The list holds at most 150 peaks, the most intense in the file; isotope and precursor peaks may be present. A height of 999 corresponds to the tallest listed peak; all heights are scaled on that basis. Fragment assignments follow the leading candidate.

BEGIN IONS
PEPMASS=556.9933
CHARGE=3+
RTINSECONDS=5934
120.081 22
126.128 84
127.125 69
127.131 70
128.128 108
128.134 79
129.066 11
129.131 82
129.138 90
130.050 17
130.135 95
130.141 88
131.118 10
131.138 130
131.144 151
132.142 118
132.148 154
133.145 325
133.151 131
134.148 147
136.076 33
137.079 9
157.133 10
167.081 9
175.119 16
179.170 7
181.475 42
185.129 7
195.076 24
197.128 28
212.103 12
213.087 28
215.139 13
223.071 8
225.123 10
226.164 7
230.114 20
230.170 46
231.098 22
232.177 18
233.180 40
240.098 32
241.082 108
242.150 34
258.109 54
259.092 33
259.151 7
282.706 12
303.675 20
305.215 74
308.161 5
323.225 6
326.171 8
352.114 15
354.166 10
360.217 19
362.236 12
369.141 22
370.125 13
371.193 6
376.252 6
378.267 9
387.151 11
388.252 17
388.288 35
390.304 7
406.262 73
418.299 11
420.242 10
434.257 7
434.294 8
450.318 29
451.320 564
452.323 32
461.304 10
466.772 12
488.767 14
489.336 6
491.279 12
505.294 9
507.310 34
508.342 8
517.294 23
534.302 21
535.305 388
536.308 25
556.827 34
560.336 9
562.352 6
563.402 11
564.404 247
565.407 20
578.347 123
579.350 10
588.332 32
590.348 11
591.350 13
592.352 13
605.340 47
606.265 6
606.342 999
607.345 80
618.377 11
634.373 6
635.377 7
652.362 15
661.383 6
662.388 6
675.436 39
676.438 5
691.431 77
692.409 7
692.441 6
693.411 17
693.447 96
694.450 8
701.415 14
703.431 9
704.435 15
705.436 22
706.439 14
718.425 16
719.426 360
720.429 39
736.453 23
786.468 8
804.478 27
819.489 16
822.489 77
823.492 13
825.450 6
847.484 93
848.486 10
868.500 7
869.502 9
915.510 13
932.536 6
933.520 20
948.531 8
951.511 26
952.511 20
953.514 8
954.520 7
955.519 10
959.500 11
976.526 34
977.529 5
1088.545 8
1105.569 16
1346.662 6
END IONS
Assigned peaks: 451.320 -> y1, 226.164 -> y1++, 564.404 -> y2, 282.706 -> y2++, 693.447 -> y3, 822.489 -> y4, 406.262 -> b1, 535.305 -> b2, 606.342 -> b3, 719.426 -> b4, 847.484 -> b5, 976.526 -> b6, 1105.569 -> b7, 434.294 -> y1-NH3, 675.436 -> y3-H2O, 804.478 -> y4-H2O, 932.536 -> y5-H2O, 933.520 -> y5-NH3, 466.772 -> y5-H2O++, 517.294 -> b2-H2O, 588.332 -> b3-H2O, 701.415 -> b4-H2O, 959.500 -> b6-NH3, 1088.545 -> b7-NH3, 378.267 -> a1, 507.310 -> a2, 578.347 -> a3, 691.431 -> a4, 819.489 -> a5, 948.531 -> a6, 157.133 -> internal AL-CO, 185.129 -> internal AL, 230.114 -> internal QE-CO, 231.098 -> internal EE-CO, 240.098 -> internal QE-H2O, 241.082 -> internal EE-H2O, 242.150 -> internal LQ, 258.109 -> internal QE, 259.092 -> internal EE, 369.141 -> internal QEE-H2O, 371.193 -> internal LQE, 387.151 -> internal QEE, 305.215 -> whole tag, 126.128 -> reporter ion, 127.125 -> reporter ion, 127.131 -> reporter ion, 128.128 -> reporter ion, 128.134 -> reporter ion, 129.131 -> reporter ion, 129.138 -> reporter ion, 130.135 -> reporter ion, 130.141 -> reporter ion, 131.138 -> reporter ion, 131.144 -> reporter ion, 132.142 -> reporter ion, 132.148 -> reporter ion, 133.145 -> reporter ion, 133.151 -> reporter ion, 134.148 -> reporter ion, 452.323 -> y1 isotope, 536.308 -> b2 isotope, 565.407 -> y2 isotope, 579.350 -> a3 isotope, 607.345 -> b3 isotope, 676.438 -> y3-H2O isotope, 694.450 -> y3 isotope, 720.429 -> b4 isotope, 823.492 -> y4 isotope, 848.486 -> b5 isotope, 977.529 -> b6 isotope
Peptide call: (tmtpro)-TEALQEELK(tmtpro) [firm]
Formula: C61[13C]14H127N13[15N]4O24
Theoretical neutral mass: 1667.9591 Da
Mass error: -0.6 ppm
Intensity explained: 84%
Bonds covered: 8 of 8
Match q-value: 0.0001
Measured neutral mass: 1667.958 Da
Stretches of unproven order: none

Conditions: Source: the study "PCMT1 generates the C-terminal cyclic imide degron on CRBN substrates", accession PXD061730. The study covers Homo sapiens and Mus musculus. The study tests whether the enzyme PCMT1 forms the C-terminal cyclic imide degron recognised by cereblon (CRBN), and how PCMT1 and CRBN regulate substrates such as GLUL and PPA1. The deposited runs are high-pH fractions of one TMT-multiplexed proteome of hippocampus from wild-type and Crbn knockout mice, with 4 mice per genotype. Conditions of this sample: run type: fraction series; material: hippocampus; tmt channels: wild type and Crbn knockout mice (4 each); fraction: 14. The digest was prepared with trypsin. Measured on Orbitrap Eclipse (HCD).